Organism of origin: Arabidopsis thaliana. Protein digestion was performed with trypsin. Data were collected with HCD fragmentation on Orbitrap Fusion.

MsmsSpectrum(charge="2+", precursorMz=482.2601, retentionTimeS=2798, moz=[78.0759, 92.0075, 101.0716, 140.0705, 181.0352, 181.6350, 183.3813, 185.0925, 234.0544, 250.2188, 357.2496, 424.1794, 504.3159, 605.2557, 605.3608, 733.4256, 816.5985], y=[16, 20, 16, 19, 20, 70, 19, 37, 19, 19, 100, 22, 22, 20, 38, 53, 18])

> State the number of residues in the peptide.
A total of 9 residues.

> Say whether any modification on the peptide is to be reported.
No, there is none to report.

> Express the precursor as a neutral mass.
The m/z less the proton mass (1.00728), all multiplied by 2, is 962.506 Da.

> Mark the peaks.
357.2496 = y3 +PLK, 504.3159 = y4 +F, 605.3608 = y5 +T, 733.4256 = y7 +GA

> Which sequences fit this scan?
ETGATFPLK
Chance of being right: 99%

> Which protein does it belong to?
Protein SHOOT GRAVITROPISM 6 (SGR6, F4IP13), residues 822 to 830 (other genes whose proteins hold it: 2).

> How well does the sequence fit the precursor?
From the calculated m/z, 482.2609, an error of -1.7 ppm follows.

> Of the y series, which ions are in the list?
y3, y4, y5 and y7.